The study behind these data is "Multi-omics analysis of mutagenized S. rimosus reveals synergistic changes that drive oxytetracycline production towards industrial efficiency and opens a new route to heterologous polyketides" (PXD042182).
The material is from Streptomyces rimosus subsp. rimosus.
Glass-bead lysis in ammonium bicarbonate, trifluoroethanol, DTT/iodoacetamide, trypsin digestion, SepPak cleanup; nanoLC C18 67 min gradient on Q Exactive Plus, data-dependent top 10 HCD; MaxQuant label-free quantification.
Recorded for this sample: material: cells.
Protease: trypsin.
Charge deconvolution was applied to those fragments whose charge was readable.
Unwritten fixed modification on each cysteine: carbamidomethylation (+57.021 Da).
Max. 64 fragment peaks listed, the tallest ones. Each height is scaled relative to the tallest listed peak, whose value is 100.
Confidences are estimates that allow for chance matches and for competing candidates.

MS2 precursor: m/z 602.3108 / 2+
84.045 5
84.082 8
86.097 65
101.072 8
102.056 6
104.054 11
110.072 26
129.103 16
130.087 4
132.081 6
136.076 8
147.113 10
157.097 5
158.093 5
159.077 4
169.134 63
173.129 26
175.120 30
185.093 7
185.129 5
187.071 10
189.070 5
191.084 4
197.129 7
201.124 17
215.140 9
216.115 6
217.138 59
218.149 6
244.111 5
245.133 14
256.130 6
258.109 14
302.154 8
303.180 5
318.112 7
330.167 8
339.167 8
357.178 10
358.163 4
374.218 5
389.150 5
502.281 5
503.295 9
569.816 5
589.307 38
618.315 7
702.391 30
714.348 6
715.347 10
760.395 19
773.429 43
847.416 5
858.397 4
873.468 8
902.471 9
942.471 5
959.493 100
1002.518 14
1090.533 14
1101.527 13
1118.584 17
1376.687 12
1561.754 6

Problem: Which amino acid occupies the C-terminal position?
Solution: Residue: arginine (R).

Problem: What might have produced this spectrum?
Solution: {"LMGEALSQAQR": "almost certain"}

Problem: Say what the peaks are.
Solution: immonium E-H2O 84.045, immonium L/I 86.097, immonium Q 101.072, immonium E 102.056, immonium M 104.054, y(1)-NH3 158.093, int(GE-CO) 159.077, int(LS-CO) 173.129, y(1) 175.120, int(AL) 185.129, int(GE) 187.071, int(MG) 189.070, int(LS) 201.124, a(2) 217.138, b(2) 245.133, int(GEA) 258.109, b(3) 302.154, y(2) 303.180, int(MGE) 318.112, y(3) 374.218, int(MGEA) 389.150, y(5) 589.307, y(6) 702.391, y(7) 773.429, y(8) 902.471, y(9)-NH3 942.471, y(9) 959.493, y(10) 1090.533